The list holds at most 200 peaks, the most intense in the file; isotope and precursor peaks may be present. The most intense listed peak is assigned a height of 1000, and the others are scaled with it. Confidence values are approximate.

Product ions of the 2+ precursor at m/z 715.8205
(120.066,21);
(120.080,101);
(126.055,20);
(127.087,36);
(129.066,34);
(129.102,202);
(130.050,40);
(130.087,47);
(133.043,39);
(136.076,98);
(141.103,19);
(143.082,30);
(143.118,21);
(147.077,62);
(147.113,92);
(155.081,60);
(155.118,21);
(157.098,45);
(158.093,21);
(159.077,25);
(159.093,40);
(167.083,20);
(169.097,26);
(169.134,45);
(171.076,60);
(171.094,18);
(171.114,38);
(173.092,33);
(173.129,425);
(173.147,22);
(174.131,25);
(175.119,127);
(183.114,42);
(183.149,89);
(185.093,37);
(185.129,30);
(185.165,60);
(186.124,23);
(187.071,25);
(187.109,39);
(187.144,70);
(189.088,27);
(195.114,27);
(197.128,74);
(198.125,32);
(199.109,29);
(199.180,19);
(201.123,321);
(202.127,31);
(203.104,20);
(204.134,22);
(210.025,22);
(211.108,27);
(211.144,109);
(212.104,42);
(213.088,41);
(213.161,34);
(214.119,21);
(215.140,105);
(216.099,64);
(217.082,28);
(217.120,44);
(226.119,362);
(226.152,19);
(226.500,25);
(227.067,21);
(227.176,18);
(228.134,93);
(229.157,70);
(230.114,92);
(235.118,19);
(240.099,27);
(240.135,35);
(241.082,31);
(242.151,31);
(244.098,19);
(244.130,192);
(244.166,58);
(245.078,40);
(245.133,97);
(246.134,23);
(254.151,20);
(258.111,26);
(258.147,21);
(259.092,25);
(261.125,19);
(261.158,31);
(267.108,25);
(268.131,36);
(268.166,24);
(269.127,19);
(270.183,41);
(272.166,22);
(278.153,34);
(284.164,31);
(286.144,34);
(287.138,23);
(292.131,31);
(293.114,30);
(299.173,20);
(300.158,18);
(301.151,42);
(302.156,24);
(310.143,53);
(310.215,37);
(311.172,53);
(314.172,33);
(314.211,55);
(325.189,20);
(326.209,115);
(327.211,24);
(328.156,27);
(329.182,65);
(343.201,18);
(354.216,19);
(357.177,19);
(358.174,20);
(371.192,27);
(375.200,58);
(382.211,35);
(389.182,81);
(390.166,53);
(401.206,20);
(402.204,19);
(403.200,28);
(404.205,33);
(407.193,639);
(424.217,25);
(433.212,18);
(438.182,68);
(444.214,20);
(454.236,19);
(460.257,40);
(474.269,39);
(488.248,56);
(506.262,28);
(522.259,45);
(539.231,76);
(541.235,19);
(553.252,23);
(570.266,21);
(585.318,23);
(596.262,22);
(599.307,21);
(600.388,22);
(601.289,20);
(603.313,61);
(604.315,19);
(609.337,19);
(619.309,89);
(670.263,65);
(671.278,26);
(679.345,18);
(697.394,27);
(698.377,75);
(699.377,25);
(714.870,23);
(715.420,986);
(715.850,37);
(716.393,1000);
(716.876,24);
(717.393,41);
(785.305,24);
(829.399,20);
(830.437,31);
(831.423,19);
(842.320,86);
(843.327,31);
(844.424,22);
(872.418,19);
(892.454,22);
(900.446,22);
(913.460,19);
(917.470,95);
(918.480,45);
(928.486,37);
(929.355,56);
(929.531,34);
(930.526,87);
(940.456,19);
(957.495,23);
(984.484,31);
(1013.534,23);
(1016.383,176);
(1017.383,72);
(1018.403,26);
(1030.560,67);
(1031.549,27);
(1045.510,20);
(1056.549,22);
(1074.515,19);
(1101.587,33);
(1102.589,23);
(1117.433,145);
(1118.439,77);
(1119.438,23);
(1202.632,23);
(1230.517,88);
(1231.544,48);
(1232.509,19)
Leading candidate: SILTSSGDMTC[Carbamidomethyl]MK (0.99)
PTMs: carbamidomethylation on C11
Monoisotopic mass: 1429.6251 Da
Matched intensity: 19%
Labelled peaks:
129.102 → y_1-H2O
130.087 → y_1-NH3
133.043 → Imm-C(cam)
147.113 → y_1
173.129 → a_2
174.131 → a_2 isotope
183.114 → b_2-H2O
201.123 → b_2
202.127 → b_2 isotope
261.125 → y_2-NH3
278.153 → y_2
314.211 → b_3
438.182 → y_3
539.231 → y_4
785.305 → y_6
842.320 → y_7
843.327 → y_7 isotope
929.355 → y_8
1016.383 → y_9
1017.383 → y_9 isotope
1117.433 → y_10
1118.439 → y_10 isotope
1119.438 → y_10 2nd isotope
1230.517 → y_11
Another precursor seems to contribute: LNTALSNLEVNNK (2+), giving b_2 228.134, y_2 261.158, b_3 329.182, y_3 375.200, y_4 474.269, y_5 603.313, y_6 716.393, y_7 830.437, y_8 917.470, y_10 1101.587, y_11 1202.632

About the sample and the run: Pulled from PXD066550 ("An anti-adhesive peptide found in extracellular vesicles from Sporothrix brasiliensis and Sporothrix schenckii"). In terms of species, the sample is from Sporothrix sp. EVs lyophilized, bead-lysed in 8 M urea, reduced (DTT), alkylated (iodoacetamide), trypsin-digested, stage-tip desalted; nanoLC C18 90-min gradient on Orbitrap Exploris 480, DDA with HCD. Proteolysis was carried out with trypsin. MS instrument: Orbitrap Exploris 480 | fragmentation: HCD.